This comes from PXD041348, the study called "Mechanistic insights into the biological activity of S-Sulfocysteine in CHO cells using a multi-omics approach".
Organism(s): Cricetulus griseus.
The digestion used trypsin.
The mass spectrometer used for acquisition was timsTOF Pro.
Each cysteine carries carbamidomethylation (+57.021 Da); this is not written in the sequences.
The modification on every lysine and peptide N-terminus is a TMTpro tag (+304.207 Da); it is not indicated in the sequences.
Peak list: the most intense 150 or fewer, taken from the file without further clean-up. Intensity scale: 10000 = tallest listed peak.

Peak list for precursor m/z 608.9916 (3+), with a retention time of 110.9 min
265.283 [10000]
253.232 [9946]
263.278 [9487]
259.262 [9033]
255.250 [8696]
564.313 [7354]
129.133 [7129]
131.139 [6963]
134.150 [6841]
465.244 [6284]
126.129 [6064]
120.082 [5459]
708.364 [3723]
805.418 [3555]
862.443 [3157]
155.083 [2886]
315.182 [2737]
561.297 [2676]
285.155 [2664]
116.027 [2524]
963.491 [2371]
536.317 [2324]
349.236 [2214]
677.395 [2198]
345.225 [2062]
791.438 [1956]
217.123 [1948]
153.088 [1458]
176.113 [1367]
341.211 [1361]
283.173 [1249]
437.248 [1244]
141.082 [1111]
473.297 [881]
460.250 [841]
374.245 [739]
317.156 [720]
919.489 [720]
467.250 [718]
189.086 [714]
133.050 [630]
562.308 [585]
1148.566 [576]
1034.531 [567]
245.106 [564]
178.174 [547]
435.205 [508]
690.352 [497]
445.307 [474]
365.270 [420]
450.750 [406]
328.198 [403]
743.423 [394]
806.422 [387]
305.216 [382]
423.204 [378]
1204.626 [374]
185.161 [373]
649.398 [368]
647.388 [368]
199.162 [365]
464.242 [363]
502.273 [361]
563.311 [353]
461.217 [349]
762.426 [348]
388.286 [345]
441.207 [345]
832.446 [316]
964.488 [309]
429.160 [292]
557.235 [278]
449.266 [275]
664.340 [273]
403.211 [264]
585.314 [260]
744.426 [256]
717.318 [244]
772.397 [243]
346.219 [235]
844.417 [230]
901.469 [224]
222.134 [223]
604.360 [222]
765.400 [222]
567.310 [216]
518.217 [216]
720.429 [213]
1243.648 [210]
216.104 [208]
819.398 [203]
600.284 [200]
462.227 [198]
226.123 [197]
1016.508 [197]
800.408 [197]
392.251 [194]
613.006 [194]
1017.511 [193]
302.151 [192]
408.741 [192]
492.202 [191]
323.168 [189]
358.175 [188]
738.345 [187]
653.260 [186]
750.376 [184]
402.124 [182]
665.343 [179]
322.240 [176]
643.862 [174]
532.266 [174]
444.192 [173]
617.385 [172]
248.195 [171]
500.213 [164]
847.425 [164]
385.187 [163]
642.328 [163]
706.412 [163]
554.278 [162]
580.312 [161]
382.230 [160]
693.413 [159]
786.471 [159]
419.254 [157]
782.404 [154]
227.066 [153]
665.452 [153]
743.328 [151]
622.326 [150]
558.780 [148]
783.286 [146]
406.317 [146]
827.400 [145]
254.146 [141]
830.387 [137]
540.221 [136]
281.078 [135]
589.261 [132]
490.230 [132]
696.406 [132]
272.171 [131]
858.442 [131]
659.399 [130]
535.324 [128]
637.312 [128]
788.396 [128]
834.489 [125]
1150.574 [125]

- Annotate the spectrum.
  345.225 [y3 +AVR] | 460.250 [y4 +D] | 561.297 [y5 +T] | 708.364 [y6 +F] | 805.418 [y7 +P] | 403.211 [y7 2+] | 862.443 [y8 +G] | 963.491 [y9 +T] | 1034.531 [y10 +A] | 1148.566 [y11 +N] | 465.244 [b1 +C] | 564.313 [b2 +V] | 677.395 [b3 +I] | 791.438 [b4 +N] | 328.198 [y3-NH3] | 690.352 [y6-H2O] | 788.396 [y7-NH3] | 1016.508 [y10-H2O] | 1243.648 [y12-H2O] | 622.326 [y12-H2O 2+] | 437.248 [a1] | 536.317 [a2] | 649.398 [a3] | 302.151 [int GPF] | 120.082 [imm(F)] | 305.216 [whole tag] | 126.129 [reporter ion] | 129.133 [reporter ion] | 131.139 [reporter ion] | 134.150 [reporter ion] | 806.422 [y7 isotope] | 964.488 [y9 isotope] | 1017.511 [y10-H2O isotope]

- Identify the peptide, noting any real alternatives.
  {"CVINATGPFTDAVR": 0.99}

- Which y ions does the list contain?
  y3, y4, y5, y6, y7, y8, y9, y10 and y11.

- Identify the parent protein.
  Glycerol-3-phosphate dehydrogenase (Gpd2, G3HT22), residues 285 to 298.